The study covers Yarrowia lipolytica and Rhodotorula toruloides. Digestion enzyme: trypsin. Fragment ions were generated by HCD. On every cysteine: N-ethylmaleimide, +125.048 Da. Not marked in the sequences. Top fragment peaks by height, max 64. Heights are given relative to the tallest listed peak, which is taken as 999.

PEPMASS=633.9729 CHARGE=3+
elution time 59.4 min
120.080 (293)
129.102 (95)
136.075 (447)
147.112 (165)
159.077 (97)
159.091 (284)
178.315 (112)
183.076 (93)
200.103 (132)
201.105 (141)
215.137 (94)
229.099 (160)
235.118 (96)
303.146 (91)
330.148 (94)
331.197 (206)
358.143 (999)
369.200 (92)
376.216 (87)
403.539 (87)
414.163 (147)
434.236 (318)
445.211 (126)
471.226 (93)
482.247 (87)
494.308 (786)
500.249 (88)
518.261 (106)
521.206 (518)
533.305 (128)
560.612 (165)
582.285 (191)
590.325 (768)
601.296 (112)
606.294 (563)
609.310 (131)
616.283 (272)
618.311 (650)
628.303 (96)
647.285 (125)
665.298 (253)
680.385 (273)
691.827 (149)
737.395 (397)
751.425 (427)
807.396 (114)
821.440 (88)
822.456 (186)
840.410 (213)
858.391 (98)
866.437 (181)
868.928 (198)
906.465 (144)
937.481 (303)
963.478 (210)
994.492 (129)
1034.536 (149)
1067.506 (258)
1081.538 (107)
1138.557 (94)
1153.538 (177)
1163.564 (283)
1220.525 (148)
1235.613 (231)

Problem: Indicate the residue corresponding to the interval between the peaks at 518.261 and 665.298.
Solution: gap=147.037; residue=methionine (M) with oxidation; residue mass=147.035

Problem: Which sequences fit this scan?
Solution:
1) YGPSLM(+15.99)PGGSN(+0.98)AAWPHIK - 0.98

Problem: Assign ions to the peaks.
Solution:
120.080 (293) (unassigned)
129.102 (95) (y1-H2O)
136.075 (447) (immonium Y)
147.112 (165) (y1)
159.077 (97) (unassigned)
159.091 (284) (immonium W)
178.315 (112) (unassigned)
183.076 (93) (unassigned)
200.103 (132) (unassigned)
201.105 (141) (unassigned)
215.137 (94) (unassigned)
229.099 (160) (unassigned)
235.118 (96) (unassigned)
303.146 (91) (unassigned)
330.148 (94) (unassigned)
331.197 (206) (unassigned)
358.143 (999) (unassigned)
369.200 (92) (unassigned)
376.216 (87) (y6^2)
403.539 (87) (unassigned)
414.163 (147) (internal PGGSN(+0.98))
434.236 (318) (unassigned)
445.211 (126) (internal PSLM(+15.99))
471.226 (93) (unassigned)
482.247 (87) (unassigned)
494.308 (786) (y4)
500.249 (88) (b5-H2O)
518.261 (106) (b5)
521.206 (518) (unassigned)
533.305 (128) (unassigned)
560.612 (165) (y16^3)
582.285 (191) (unassigned)
590.325 (768) (unassigned)
601.296 (112) (b6-CH4SO)
606.294 (563) (unassigned)
609.310 (131) (y12-H2O^2)
616.283 (272) (unassigned)
618.311 (650) (y12^2)
628.303 (96) (precursor-NH3^3)
647.285 (125) (b6-H2O)
665.298 (253) (b6)
680.385 (273) (y5)
691.827 (149) (y13^2)
737.395 (397) (unassigned)
751.425 (427) (y6)
807.396 (114) (unassigned)
821.440 (88) (unassigned)
822.456 (186) (y7)
840.410 (213) (y16^2)
858.391 (98) (b9-H2O)
866.437 (181) (unassigned)
868.928 (198) (y17^2)
906.465 (144) (unassigned)
937.481 (303) (y8)
963.478 (210) (unassigned)
994.492 (129) (unassigned)
1034.536 (149) (unassigned)
1067.506 (258) (unassigned)
1081.538 (107) (y10)
1138.557 (94) (y11)
1153.538 (177) (unassigned)
1163.564 (283) (unassigned)
1220.525 (148) (b13)
1235.613 (231) (y12)